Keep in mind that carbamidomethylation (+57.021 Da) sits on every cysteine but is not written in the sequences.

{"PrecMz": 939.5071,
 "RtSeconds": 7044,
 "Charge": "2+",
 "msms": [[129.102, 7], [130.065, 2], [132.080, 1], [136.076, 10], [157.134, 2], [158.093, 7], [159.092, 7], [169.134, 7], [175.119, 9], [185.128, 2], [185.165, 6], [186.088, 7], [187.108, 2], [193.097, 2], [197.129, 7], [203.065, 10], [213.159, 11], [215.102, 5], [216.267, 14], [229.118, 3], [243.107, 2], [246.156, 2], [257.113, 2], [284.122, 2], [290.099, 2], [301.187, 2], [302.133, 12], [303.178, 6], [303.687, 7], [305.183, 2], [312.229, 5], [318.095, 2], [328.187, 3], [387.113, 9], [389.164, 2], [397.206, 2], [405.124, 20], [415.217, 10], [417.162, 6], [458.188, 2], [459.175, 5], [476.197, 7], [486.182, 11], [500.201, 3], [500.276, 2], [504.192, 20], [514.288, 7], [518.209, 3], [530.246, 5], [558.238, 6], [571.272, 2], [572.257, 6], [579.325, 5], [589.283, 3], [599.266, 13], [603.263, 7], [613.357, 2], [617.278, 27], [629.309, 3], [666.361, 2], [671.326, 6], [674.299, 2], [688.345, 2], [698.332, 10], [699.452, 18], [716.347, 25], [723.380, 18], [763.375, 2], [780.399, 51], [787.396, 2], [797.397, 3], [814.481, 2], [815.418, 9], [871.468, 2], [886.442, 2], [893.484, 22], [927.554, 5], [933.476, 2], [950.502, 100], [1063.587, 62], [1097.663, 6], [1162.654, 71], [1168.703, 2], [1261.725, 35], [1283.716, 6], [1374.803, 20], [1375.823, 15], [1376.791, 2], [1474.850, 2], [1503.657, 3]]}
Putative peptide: SDSDVLVVIGIGGSYLGAR
Confidence: probable
Elemental formula: C82H136N22O28 | Calculated monoisotopic mass: 1876.9894 Da | Bonds covered: 16 of 18 | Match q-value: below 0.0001 | Organism: Streptococcus mutans | Neutral mass: 1877.000 Da
Interpreted peaks:
y1 175.119
y2 246.156
y3 303.178
y5 579.325
y6 666.361
y7 723.380
y8 780.399
y9 893.484
y10 950.502
y11 1063.587
y12 1162.654
y13 1261.725
y14 1374.803
b2 203.065
b3 290.099
b4 405.124
b5 504.192
b6 617.278
b7 716.347
b8 815.418
y1-NH3 158.093
y8-NH3 763.375
y10-NH3 933.476
b4-H2O 387.113
b5-H2O 486.182
b6-H2O 599.266
b7-H2O 698.332
b8-H2O 797.397
a5 476.197
a6 589.283
int(VL-CO) 185.165
int(DV-CO) 187.108
int(VL) 213.159
int(DV) 215.102
int(SDV-H2O) 284.122
int(SDV) 302.133
int(VLV) 312.229
int(DSD) 318.095
int(DVL) 328.187
int(SDVL) 415.217
int(DSDV) 417.162
immonium Y 136.076

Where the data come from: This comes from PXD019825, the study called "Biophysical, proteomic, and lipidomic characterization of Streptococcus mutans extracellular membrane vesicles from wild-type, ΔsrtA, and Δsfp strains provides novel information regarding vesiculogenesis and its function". The biological source of the sample is Streptococcus mutans serotype C. Recorded for this sample: material: cytoplasmic membrane; medium: Terleckyj defined medium; genotype: wild type. The digesting enzyme was trypsin. Source instrument: Q Exactive HF.